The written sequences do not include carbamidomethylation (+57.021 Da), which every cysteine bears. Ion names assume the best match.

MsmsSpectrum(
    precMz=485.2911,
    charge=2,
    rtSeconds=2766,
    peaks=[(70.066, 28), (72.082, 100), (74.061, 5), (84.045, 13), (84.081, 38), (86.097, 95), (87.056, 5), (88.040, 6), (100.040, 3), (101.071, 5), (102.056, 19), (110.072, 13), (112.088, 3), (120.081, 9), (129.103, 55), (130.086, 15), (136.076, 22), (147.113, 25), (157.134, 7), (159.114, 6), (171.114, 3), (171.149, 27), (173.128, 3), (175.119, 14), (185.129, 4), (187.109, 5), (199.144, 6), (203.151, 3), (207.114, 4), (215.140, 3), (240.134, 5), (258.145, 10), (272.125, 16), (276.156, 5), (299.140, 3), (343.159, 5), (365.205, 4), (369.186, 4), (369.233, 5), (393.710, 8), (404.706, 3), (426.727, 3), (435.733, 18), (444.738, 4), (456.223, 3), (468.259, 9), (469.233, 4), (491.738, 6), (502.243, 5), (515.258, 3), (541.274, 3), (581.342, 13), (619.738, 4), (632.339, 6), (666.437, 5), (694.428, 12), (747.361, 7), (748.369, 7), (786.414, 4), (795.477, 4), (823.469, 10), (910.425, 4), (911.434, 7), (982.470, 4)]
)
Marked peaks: 147.113 is y1 +K, 276.156 is y2 +E, 369.186 is b3 +RPD, 468.259 is b4 +V, 581.342 is b5 +I, 694.428 is b6 +L, 823.469 is b7 +E, 129.103 is y1-H2O, 130.086 is y1-NH3, 258.145 is y2-H2O, 795.477 is a7, 70.066 is imm P, 72.082 is imm V, 84.045 is imm E-H2O, 84.081 is imm K-NH3, 86.097 is imm L/I, 88.040 is imm D, 102.056 is imm E, 112.088 is imm R-NH3
Proposed peptides:
1. RPDVILEK	confident
PTMs: none | Molecular formula: C43H76N12O13 | Monoisotopic mass: 968.5655 Da | Precursor mass error: +2.2 ppm | Bond coverage: 5 of 7 | Organism: Homo sapiens | Precursor neutral mass: 968.568 Da

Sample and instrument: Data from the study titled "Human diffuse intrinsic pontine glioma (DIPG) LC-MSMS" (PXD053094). Organism of origin: Homo sapiens. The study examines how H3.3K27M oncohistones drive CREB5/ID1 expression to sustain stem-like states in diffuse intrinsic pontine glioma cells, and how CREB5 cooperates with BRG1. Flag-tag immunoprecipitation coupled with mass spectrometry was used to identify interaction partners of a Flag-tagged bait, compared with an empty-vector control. Recorded for this sample: material: anti-Flag immunoprecipitate from whole-cell lysate; extract: Flag affinity pull-down, SDS-PAGE gel bands. The proteins underwent trypsin digestion. MS instrument: Q Exactive HF | fragmentation: HCD.